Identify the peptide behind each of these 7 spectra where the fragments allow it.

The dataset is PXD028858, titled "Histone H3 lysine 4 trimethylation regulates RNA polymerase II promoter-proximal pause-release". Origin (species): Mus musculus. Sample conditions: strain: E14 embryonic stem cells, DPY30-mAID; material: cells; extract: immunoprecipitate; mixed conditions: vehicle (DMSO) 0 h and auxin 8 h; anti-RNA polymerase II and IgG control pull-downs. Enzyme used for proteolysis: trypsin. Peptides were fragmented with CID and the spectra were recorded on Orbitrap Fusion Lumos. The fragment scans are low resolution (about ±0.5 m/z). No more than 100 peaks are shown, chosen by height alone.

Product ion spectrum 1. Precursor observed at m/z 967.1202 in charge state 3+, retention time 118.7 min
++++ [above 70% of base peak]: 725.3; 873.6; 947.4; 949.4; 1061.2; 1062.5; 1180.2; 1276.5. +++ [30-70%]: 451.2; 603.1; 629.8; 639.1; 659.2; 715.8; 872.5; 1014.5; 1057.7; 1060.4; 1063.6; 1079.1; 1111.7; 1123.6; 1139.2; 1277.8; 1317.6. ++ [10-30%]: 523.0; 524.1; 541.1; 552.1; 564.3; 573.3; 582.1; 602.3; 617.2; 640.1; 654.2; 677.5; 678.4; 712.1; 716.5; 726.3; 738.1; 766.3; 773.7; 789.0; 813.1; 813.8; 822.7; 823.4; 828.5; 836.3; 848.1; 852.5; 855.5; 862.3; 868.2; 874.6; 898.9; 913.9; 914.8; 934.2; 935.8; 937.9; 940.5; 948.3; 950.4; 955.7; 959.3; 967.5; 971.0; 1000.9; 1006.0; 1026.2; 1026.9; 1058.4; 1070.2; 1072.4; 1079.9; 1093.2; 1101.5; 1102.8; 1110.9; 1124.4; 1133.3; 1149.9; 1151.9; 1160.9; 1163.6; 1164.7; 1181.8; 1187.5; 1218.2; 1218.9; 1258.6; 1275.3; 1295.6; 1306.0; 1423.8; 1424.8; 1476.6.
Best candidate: [+304.2071]-DEDGDLITIFDSSDLSFAIQC[+47.9847]SR
Chance of being right: 35%
Close rivals: -
Precursor neutral mass: 2898.339 Da
Fragment ions:
mz,ion
541.1,y4
654.2,y5
725.3,y6
872.5,y7
959.3,y8
1072.4,y9
1187.5,y10
1476.6,y13
836.3,b5
949.4,b6
1062.5,b7
1276.5,b9
1423.8,b10
971.0,b15²⁺
1014.5,b16²⁺
1123.6,b18²⁺
1180.2,b19²⁺
1258.6,b9-H2O
1079.1,b17-H2O²⁺
726.3,y6+i
950.4,b6+i
1063.6,b7+i
1424.8,b10+i

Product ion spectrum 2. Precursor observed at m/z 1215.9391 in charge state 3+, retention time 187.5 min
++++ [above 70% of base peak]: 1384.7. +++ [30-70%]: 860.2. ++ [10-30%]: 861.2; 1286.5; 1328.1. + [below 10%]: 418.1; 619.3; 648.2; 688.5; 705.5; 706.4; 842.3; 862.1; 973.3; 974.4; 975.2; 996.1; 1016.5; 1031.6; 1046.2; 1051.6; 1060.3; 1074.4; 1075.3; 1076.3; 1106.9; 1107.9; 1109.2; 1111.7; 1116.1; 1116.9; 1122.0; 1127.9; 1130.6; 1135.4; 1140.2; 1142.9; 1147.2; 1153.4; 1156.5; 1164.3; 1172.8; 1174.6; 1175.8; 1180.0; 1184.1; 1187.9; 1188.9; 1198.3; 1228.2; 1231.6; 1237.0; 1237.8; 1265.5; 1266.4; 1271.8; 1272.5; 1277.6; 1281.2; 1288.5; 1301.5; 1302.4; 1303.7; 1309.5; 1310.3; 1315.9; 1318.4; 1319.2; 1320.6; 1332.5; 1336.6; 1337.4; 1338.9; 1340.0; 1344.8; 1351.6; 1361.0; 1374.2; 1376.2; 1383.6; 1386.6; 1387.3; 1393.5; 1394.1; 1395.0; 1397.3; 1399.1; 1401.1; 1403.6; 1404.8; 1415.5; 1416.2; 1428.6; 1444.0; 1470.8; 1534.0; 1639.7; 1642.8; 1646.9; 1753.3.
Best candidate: (+304.21)-INSSPNVNTTASGVEDLNIIQVTIPDDDN(+0.98)ER
Chance of being right: 55%
Close rivals: (+304.21)-INSSPNVNTTASGVEDLNIIQ(+0.98)VTIPDDDNER, probability 25%
The fragments leave the site open.
Precursor neutral mass: 3644.795 Da
Fragment ions (first sequence):
mz,ion
861.2,y7
1302.4,y11
1415.5,y12
1016.5,b7
1116.1,b19²⁺
1172.8,b20²⁺
1237.0,b21²⁺
1286.5,b22²⁺
1336.6,b23²⁺
1393.5,b24²⁺
1386.6,b11-NH3
1328.1,b23-H2O²⁺ or b23-NH3²⁺
862.1,y7+i

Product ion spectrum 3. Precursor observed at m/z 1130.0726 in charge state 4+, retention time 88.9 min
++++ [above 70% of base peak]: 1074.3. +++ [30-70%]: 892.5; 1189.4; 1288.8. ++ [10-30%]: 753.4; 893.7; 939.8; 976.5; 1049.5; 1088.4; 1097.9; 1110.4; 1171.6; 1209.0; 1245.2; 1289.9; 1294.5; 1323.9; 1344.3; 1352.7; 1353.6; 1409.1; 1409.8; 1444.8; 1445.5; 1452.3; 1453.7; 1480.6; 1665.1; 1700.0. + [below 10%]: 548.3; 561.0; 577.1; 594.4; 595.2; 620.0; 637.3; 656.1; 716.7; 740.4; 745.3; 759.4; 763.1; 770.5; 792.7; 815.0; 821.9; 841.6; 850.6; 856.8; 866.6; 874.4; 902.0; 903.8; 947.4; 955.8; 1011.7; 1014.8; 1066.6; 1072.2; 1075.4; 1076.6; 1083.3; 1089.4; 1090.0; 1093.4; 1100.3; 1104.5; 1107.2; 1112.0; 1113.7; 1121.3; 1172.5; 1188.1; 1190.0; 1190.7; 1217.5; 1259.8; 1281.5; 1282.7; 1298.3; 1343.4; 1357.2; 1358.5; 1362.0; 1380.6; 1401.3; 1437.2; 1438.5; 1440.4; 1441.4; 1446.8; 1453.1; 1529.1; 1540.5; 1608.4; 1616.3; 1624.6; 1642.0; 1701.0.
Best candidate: (+304.21)-QDAGSEPVTPASLAALQSDVQPVGHDYVEEVRNDEGK(+304.21) isolated at M+1
Chance of being right: 80%
Close rivals: (+304.21)-QDAGSEPVTPASLAALQSDVQPVGHDYVEEVRN(+0.98)DEGK(+304.21), probability 10%
Either deamidation, or the instrument picked a heavier isotope.
Protein match: Zinc finger RNA-binding protein (Zfr, O88532); Residues: 542-578; Precursor neutral mass: 4516.261 Da (M+1 peak)
Fragment ions (first sequence):
mz,ion
637.3,y3
866.6,y5
1074.3,y16²⁺
1188.1,y18²⁺
1245.2,y19²⁺
1288.8,y20²⁺
1352.7,y21²⁺
1409.1,y22²⁺
1480.6,y24²⁺
1209.0,y31³⁺
1323.9,y35³⁺
548.3,b2
892.5,b6
1088.4,b8
1189.4,b9
815.0,b14²⁺
1700.0,b15
1014.8,b18²⁺
745.3,b5-H2O
874.4,b6-H2O
1171.6,b9-H2O
1444.8,b12 or y23²⁺
1089.4,b8+i
1701.0,b15+i

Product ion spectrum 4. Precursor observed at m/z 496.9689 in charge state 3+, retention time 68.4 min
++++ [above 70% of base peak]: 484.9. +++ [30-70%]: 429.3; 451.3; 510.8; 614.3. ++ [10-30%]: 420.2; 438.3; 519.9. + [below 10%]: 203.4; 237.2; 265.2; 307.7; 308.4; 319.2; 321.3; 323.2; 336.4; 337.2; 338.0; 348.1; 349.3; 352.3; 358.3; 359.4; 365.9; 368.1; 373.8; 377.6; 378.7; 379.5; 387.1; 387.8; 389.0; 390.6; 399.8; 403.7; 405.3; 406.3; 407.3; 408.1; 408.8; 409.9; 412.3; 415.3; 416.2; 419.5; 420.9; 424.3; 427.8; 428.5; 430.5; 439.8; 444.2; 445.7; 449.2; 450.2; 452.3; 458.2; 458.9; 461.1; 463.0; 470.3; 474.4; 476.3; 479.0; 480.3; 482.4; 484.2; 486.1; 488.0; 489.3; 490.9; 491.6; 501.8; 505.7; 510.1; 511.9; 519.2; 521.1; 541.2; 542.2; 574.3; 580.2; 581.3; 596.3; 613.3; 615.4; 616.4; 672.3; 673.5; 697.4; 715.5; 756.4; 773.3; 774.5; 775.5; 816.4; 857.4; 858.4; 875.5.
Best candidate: (+304.21)-TPAVTTYK(+304.21)
Chance of being right: 99%
Close rivals: -
Precursor mass error: +0.3 ppm; Matched intensity: 85%; Protein match: Immunoglobulin G-binding protein G (spg, P06654); Residues: 293-300; Precursor neutral mass: 1487.885 Da
Fragment ions:
mz,ion
451.3,y1
614.3,y2
307.7,y2²⁺
715.5,y3
358.3,y3²⁺
408.8,y4²⁺
673.5,b4
337.2,b4²⁺
774.5,b5
387.8,b5²⁺
438.3,b6²⁺
519.9,b7²⁺
484.9,y6-H2O²⁺
378.7,b5-H2O²⁺
857.4,b6-H2O
429.3,b6-H2O²⁺
510.8,b7-H2O²⁺
490.9,parent-H2O³⁺
452.3,y1+i
615.4,y2+i
775.5,b5+i
858.4,b6-H2O+i

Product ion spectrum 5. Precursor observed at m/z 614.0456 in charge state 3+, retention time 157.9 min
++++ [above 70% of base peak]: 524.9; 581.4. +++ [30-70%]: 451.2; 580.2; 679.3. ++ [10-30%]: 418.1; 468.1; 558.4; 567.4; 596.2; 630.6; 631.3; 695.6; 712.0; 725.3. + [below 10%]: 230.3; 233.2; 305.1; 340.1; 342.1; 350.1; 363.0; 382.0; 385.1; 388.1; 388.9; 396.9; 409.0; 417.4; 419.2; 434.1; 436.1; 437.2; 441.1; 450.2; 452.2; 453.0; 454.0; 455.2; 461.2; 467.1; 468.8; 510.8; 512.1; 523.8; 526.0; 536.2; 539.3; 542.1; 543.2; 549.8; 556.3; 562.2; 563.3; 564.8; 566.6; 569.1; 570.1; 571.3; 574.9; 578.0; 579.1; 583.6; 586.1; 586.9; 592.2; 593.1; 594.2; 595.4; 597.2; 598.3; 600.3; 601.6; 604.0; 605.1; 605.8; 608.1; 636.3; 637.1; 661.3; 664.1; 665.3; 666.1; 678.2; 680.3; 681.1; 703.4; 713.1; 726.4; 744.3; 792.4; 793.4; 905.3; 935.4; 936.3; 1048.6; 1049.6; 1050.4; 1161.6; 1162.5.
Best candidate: [+304.2071]-IC[+47.9847]RPLLIVEK[+304.2071]
Chance of being right: 40%
Close rivals: -
Precursor neutral mass: 1839.115 Da
Fragment ions:
mz,ion
451.2,y1
580.2,y2
679.3,y3
340.1,y3²⁺
792.4,y4
558.4,y7²⁺
636.3,y8²⁺
712.0,y9²⁺
418.1,b1
725.3,b3
935.4,b5
468.1,b5²⁺
1048.6,b6
524.9,b6²⁺
1161.6,b7
581.4,b7²⁺
631.3,b8²⁺
695.6,b9²⁺
562.2,y2-H2O
661.3,y3-H2O
419.2,b1+i
452.2,y1+i
563.3,y2-H2O+i
680.3,y3+i
726.4,b3+i
793.4,y4+i
936.3,b5+i
1049.6,b6+i
1162.5,b7+i

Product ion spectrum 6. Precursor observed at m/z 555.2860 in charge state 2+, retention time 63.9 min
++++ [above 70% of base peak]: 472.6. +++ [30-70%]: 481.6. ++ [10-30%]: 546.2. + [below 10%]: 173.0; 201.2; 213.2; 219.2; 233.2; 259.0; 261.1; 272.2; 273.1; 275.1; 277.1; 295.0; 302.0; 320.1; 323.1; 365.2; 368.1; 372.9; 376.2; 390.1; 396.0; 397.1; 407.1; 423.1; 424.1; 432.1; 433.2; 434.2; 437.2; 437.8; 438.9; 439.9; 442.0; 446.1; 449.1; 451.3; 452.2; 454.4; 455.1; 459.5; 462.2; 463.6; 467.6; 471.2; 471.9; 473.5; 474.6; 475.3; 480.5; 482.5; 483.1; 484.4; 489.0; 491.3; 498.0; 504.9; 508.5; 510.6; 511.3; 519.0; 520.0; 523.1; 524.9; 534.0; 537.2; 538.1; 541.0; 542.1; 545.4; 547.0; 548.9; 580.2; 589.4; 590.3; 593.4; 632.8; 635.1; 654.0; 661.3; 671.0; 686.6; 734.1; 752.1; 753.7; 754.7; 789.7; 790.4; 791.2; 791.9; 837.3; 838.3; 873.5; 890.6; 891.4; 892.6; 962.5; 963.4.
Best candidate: (+304.21)-AVDAETAE
Chance of being right: 80%
Close rivals: -
Precursor neutral mass: 1108.557 Da
Fragment ions:
mz,ion
219.2,y2
320.1,y3
790.4,b5
891.4,b6
962.5,b7
546.2,parent-H2O²⁺
892.6,b6+i
963.4,b7+i

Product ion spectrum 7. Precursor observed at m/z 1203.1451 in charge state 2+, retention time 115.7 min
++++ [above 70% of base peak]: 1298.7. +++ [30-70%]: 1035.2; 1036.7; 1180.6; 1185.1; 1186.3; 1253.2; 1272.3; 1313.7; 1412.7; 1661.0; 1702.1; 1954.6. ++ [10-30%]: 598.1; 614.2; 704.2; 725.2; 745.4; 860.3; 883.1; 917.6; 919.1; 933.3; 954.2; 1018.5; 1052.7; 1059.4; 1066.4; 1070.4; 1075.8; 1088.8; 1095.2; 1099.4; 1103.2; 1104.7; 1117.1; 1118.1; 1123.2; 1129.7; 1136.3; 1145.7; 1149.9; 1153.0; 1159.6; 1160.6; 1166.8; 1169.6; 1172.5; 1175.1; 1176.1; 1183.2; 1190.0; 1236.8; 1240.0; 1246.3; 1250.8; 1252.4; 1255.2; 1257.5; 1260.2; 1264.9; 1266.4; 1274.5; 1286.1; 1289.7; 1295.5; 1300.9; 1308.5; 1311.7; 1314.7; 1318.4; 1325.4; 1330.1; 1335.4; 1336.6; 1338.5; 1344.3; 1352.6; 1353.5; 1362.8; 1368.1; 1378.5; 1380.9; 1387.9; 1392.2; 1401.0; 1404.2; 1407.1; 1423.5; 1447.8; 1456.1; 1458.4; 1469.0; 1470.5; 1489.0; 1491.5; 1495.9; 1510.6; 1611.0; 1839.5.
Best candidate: (+304.21)-GLNDNVTLDDLADFFK(+304.21)
Chance of being right: 70%
Close rivals: -
Precursor neutral mass: 2404.276 Da
Fragment ions:
mz,ion
1159.6,y7
1387.9,y9
1489.0,y10
1702.1,y12
917.6,b6
1018.5,b7
1661.0,b13
745.4,y3 or y10²⁺
1160.6,y7+i